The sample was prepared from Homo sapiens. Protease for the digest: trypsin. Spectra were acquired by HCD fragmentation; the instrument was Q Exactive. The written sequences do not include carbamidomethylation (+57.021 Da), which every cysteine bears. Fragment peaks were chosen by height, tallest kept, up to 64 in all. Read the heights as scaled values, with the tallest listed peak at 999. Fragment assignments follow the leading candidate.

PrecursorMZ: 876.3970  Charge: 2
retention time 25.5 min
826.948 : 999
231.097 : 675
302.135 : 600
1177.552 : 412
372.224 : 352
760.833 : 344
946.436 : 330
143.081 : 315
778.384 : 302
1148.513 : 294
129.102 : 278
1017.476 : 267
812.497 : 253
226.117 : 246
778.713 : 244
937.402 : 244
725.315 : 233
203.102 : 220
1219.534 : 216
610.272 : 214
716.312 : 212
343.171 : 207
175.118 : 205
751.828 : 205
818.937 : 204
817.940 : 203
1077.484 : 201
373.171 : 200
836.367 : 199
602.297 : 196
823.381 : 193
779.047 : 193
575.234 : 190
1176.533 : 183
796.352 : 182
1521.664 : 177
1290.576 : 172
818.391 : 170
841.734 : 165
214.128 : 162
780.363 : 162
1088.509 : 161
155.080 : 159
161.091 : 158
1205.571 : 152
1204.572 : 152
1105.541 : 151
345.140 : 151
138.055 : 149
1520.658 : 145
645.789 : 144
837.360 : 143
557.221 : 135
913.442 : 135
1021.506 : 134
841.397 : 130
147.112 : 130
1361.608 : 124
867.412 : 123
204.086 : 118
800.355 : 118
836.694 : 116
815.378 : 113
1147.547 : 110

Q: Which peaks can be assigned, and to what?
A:
143.08  y2-H2O+
161.09  y2+
203.10  a2+
231.10  b2+
302.14  b3+
345.14  int(AASD)
373.17  b4+
557.22  b6-H2O+
575.23  b6+
716.31  b15-H2O++
725.32  b15++
751.83  b16-H2O++
760.83  b16++
796.35  b17++
815.38  y10+
937.40  b9+
1176.53  b12+
1177.55  y13+
1361.61  y15-H2O+
1520.66  b16+
1521.66  b16+ 13C

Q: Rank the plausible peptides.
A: TEAASDPQHPAASEGAAAA
Est. probability: 99%

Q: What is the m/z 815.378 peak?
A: m/z 815.378 is due to y10+, that is, the last 10 residues (PAASEGAAAA), charge 1+.